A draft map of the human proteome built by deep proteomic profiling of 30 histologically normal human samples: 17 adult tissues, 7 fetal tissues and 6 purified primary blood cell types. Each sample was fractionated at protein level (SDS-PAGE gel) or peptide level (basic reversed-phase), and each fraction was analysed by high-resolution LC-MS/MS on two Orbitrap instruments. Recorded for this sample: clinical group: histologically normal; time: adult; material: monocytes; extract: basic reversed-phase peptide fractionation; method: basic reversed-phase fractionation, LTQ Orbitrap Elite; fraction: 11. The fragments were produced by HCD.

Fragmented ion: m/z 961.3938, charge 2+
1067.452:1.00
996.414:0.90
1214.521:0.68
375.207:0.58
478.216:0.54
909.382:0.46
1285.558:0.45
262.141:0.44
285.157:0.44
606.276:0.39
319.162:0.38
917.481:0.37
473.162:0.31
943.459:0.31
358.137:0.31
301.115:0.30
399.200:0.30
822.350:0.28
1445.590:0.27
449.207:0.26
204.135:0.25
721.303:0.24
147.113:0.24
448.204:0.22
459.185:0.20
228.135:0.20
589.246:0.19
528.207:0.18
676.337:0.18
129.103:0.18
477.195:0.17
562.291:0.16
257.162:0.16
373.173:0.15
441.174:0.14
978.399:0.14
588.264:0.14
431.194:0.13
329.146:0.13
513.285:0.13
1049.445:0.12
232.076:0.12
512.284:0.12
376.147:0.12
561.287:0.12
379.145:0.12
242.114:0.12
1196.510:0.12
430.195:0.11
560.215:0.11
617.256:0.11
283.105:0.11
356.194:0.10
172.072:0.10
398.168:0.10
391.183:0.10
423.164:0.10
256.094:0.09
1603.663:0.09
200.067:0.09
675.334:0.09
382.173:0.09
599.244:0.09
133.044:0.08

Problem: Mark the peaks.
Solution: 129.10 = y1-H2O; 133.04 = immonium C(cam); 147.11 = y1; 200.07 = b2-H2O; 232.08 = internal C[Carbamidomethyl]A; 262.14 = y2; 301.12 = b3-H2O; 358.14 = b4-H2O; 373.17 = y3-H2O; 376.15 = b4; 379.15 = internal C[Carbamidomethyl]AF; 391.18 = y3; 459.19 = b5-H2O; 477.20 = b5; 478.22 = y4; 588.26 = y5-H2O; 589.25 = y5-NH3; 606.28 = y5; 721.30 = y6; 822.35 = y7; 909.38 = y8; 978.40 = y9-H2O; 996.41 = y9; 1049.45 = y10-H2O; 1067.45 = y10; 1196.51 = y11-H2O; 1214.52 = y11; 1285.56 = y12; 1445.59 = y13; 1603.66 = y15

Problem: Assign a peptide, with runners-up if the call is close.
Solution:
1. [Carbamyl]-SSTGTC[Carbamidomethyl]AFASSTDQSEDK (99%)

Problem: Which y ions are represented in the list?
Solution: y1, y2, y3, y4, y5, y6, y7, y8, y9, y10, y11, y12, y13 and y15.

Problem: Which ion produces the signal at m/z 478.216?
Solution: m/z 478.216 is assigned as y4, that is, the last 4 residues (SEDK), charge 1+.